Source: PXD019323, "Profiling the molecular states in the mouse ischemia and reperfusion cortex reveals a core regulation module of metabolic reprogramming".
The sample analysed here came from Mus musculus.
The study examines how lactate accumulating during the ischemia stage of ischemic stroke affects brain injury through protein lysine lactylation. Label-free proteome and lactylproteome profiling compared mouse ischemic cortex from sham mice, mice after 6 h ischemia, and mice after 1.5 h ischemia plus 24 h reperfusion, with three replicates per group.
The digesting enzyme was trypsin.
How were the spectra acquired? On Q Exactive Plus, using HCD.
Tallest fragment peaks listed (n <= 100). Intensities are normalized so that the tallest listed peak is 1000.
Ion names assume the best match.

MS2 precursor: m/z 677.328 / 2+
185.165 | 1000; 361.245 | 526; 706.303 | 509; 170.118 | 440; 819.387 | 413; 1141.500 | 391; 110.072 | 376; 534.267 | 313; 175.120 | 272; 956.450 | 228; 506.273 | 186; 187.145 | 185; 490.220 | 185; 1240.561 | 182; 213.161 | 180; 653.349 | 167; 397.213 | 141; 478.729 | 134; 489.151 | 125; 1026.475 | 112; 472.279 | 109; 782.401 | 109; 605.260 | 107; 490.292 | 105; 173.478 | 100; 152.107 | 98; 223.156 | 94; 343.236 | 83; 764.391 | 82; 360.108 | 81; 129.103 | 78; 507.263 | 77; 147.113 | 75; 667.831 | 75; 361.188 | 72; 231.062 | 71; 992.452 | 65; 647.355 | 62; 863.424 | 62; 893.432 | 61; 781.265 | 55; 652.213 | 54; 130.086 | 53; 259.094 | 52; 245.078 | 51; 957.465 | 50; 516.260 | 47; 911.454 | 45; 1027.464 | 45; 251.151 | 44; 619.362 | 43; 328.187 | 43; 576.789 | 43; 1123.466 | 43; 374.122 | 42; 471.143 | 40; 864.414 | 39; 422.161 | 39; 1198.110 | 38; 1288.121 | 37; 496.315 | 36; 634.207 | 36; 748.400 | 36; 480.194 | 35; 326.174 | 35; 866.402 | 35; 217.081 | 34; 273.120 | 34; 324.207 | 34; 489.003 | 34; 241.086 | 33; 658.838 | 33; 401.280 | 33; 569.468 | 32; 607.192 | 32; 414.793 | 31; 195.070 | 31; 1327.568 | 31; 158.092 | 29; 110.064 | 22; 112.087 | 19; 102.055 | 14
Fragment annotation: 147.113 = y1 +K, 361.245 = y2 +K[hydroxyisobutyryl], 490.292 = y3 +E, 653.349 = y4 +Y, 782.401 = y5 +E, 1026.475 = y7 +DE, 1141.500 = y8 +D, 1240.561 = y9 +V, 213.161 = b2 +IV, 328.187 = b3 +D, 129.103 = y1-H2O, 130.086 = y1-NH3, 343.236 = y2-H2O, 472.279 = y3-H2O, 764.391 = y5-H2O, 893.432 = y6-H2O, 1123.466 = y8-H2O, 185.165 = a2, 360.108 = DDE internal, 374.122 = DEE internal, 489.151 = DDEE internal, 102.055 = imm. E
Suggested sequence: IVDDEEYEK[hydroxyisobutyryl]K - fairly high
Chemical formula: C59H92N12O24 | Calculated monoisotopic mass: 1352.6347 Da | Matched intensity: 39% | Backbone bonds with an ion: 8 of 9 | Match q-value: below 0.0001 | Precursor neutral mass: 1352.641 Da | Order not shown by the fragments: D4-E5